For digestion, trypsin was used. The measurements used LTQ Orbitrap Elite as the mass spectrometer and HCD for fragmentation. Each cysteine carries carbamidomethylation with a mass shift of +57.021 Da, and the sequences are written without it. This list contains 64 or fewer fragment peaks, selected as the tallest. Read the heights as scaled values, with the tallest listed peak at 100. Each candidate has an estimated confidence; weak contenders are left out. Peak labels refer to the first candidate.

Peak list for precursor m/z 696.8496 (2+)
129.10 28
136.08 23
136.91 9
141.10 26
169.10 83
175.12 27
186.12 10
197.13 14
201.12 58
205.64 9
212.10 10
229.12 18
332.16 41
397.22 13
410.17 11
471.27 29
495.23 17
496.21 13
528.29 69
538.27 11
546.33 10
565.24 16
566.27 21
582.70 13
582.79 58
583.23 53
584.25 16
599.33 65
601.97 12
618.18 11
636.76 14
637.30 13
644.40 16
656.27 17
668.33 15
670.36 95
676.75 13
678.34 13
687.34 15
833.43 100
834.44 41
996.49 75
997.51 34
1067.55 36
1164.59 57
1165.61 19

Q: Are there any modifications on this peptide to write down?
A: No modification to report.

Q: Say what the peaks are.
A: 175.12 y1 +R; 471.27 y4 +PAQ; 528.29 y5 +G; 599.33 y6 +A; 670.36 y7 +A; 833.43 y8 +Y; 996.49 y9 +Y; 1164.59 y11 +PA; 582.79 y11²⁺; 229.12 b2 +DI; 201.12 a2; 141.10 internal-PA-CO; 169.10 internal-PA; 332.16 internal-PAY; 495.23 internal-PAYY; 566.27 internal-PAYYA; 637.30 internal-PAYYAA; 136.08 Y immonium

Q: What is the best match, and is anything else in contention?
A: DIPAYYAAGPAQR
Confidence in the match: 99%
Could also be: nothing close